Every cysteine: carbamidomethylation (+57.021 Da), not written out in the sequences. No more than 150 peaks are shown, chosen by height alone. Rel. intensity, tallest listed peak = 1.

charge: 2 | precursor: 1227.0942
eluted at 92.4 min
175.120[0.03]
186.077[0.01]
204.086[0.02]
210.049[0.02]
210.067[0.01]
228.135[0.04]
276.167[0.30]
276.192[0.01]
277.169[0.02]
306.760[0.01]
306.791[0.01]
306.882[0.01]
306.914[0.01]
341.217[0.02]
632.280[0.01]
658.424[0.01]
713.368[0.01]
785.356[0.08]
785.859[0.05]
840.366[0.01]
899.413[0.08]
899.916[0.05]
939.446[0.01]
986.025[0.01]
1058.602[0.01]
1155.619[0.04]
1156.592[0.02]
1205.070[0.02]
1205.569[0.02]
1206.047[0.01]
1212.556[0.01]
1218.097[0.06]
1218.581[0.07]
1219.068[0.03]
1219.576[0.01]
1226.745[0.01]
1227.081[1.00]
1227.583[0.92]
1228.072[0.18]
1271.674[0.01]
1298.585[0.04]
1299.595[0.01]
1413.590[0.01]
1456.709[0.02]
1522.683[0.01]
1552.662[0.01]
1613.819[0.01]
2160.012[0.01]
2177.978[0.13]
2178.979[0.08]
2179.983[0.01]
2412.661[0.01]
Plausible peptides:
#1 VQIISDLDRDSSNAVSTSSSDTR (confidence 90%)
PTMs: none
Monoisotopic mass: 2452.1678 Da
Intensity explained: 33%
Cleavages seen: 10 of 22
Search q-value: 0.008
Source protein: EGF-like domain-containing protein (kola-5, Q9XUF9)
Residues: 1405-1427
Taxon: Caenorhabditis elegans
Observed mass: 2452.174 Da
Explained peaks:
* 175.120 = y1
* 276.167 = y2
* 840.366 = y8
* 939.446 = y9
* 1298.585 = y13
* 1413.590 = y14
* 785.356 = y15 2+
* 899.413 = y17 2+
* 228.135 = b2
* 341.217 = b3
* 1155.619 = b10
* 1613.819 = b15
* 2177.978 = b21
* 1552.662 = y15-NH3
* 2160.012 = b21-H2O
* 1218.097 = precursor-H2O 2+
* 1218.581 = precursor-NH3 2+
* 277.169 = y2 iso1
* 785.859 = y15 2+ iso1
* 899.916 = y17 2+ iso1
* 1299.595 = y13 iso1
* 2178.979 = b21 iso1
* 2179.983 = b21 iso2

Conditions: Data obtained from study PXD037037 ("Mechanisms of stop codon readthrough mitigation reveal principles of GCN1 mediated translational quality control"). The study's record names Caenorhabditis elegans and Homo sapiens. Worm lysates were used for GFP-Trap or UV-crosslinked biotinylated-probe mRNA pull-down. Bound proteins were digested on-bead with the iST kit (trypsin) and measured label-free on a Q Exactive HF. Proteolysis: trypsin. Fragment spectra were generated by HCD and measured on Q Exactive HF.